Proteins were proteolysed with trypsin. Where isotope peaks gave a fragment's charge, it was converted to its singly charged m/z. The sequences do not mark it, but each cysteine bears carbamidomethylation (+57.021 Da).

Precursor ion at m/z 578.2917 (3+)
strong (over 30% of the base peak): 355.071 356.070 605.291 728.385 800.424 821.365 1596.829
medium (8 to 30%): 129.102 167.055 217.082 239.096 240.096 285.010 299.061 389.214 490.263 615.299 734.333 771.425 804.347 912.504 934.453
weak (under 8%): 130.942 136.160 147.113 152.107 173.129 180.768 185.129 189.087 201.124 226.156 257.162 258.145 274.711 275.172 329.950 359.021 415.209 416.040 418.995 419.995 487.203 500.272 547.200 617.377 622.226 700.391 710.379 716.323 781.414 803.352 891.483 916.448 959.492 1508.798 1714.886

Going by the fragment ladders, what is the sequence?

Precursor record: m/z 578.2917 | charge 3+ | neutral mass 1731.853 Da.

With water plus a proton (19.018) as the starting point, the y ladder from the C-terminus reads:
y1 147.113: +128.095 = K
y2 275.172: +128.059 = Q
y3 389.214: +114.042 = N
y4 490.263: +101.049 = T
y5 605.291: +115.028 = D
y6 734.333: +129.042 = E
y7 821.365: +87.032 = S
y8 934.453: +113.088 = L/I
MH+ - last y ion: 798.41 = an unread stretch

b series, read from the N-terminus, starting from a proton (1.007):
b? 500.272: +499.265 = an unread stretch
b? 615.299: +115.027 = D
b? 728.385: +113.086 = L/I
b? 912.504: +184.119 = possibly A + L/I

The complement of y 934.453 lies 71.03 from b 728.385: A

So far the sequence reads <gap 499.265>DLALSEDTNQK, with masses in place of the unread parts. Read L as L or I.

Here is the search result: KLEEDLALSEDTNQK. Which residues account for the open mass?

499.265 Da is KLEE, whose residues add up to 499.264.
Its calculated mass is 1731.853 Da, and the precursor gives 1731.853.

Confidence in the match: 0.99
Peak labels:
821.365  y7
728.385  b6
605.291  y5
734.333  y6
615.299  b5
934.453  y8
490.263  y4
912.504  b8
129.102  y1-H2O
217.082  internal SE
389.214  y3
804.347  y7-NH3
189.087  internal SE-CO
716.323  y6-H2O
147.113  y1
781.414  b7-H2O
275.172  y2
258.145  y2-NH3
500.272  b4
916.448  y8-H2O
487.203  internal LEED
803.352  y7-H2O
700.391  a6
710.379  b6-H2O
257.162  y2-H2O
173.129  internal LS-CO
201.124  internal LS
185.129  internal LA